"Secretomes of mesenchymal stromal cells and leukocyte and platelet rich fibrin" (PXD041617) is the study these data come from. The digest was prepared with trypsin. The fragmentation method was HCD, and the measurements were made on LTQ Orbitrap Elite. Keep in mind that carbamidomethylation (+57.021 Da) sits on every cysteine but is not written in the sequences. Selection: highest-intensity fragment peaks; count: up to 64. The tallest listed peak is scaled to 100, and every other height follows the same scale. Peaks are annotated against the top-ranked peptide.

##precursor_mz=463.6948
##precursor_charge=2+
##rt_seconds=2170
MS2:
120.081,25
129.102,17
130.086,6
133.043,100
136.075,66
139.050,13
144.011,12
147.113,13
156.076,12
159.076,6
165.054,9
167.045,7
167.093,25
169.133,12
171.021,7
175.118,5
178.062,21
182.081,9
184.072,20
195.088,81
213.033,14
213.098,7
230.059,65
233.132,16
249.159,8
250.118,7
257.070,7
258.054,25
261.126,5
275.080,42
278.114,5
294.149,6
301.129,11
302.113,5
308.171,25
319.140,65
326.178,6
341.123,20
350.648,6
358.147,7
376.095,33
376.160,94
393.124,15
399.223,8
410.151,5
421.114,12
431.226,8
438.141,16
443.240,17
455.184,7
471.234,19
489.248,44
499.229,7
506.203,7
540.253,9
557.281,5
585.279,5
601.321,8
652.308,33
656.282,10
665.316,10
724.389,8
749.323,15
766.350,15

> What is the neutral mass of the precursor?
925.375 Da, where the mass equals 2 times (m/z − 1.00728).

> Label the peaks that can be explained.
a1 at 133.043; Imm-Y at 136.075; int GH-CO at 167.093; y1 at 182.081; int GH at 195.088; int NY-CO at 250.118; b2-H2O at 257.070; b2-NH3 at 258.054; b2 at 275.080; int NY at 278.114; y2-H2O at 301.129; int LGH at 308.171; y2 at 319.140; y3-H2O at 358.147; y3 at 376.160; a3 at 410.151; b3-NH3 at 421.114; b3 at 438.141; precursor-NH3++ at 455.184; y4-H2O at 471.234; y4 at 489.248; y5 at 652.308; y6-NH3 at 749.323; y6 at 766.350

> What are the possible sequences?
CNYLGHY
Confidence: 99%